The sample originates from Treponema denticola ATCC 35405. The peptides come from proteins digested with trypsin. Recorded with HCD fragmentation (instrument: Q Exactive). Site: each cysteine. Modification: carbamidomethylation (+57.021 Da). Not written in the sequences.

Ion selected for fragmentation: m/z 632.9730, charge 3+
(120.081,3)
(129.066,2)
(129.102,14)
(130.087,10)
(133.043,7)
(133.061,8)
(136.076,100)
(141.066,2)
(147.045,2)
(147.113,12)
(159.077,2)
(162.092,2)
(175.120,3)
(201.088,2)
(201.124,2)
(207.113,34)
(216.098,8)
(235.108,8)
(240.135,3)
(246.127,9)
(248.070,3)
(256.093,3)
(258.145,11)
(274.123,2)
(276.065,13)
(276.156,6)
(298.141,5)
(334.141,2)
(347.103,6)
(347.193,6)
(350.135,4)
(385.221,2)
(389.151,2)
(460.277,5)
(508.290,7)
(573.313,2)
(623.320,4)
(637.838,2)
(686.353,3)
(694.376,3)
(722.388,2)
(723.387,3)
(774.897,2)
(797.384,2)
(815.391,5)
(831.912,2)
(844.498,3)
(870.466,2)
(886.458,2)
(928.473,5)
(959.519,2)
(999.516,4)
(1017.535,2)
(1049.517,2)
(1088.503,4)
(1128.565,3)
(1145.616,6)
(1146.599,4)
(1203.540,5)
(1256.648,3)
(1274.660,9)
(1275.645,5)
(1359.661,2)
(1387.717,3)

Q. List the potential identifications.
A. YADCIESVDRLDLAEK
Estimated confidence: almost certain, 99%

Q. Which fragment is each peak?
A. {"147.113": "y1", "276.156": "y2", "347.193": "y3", "460.277": "y4", "844.498": "y7", "959.519": "y8", "1145.616": "y10", "573.313": "y10++", "1274.660": "y11", "637.838": "y11++", "694.376": "y12++", "831.912": "y14++", "235.108": "b2", "350.135": "b3", "129.102": "y1-H2O", "130.087": "y1-NH3", "258.145": "y2-H2O", "1256.648": "y11-H2O", "207.113": "a2", "201.088": "int. AE", "246.127": "int. CI-CO", "248.070": "int. DC-CO", "274.123": "int. CI", "276.065": "int. DC", "347.103": "int. ADC", "385.221": "int. DRL", "389.151": "int. DCI", "133.043": "imm. C(cam)", "136.076": "imm. Y"}

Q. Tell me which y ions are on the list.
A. y1, y2, y3, y4, y7, y8, y10, y11, y12 and y14.

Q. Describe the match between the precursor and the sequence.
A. The calculated m/z comes out at 632.9718, for an error of +1.9 ppm.

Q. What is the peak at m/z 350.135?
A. The ion b3 accounts for m/z 350.135: the first 3 residues (YAD), charge 1+.

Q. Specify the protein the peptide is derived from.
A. Pyridoxal phosphate homeostasis protein (TDE_2315, Q73KA4), residues 123 to 138.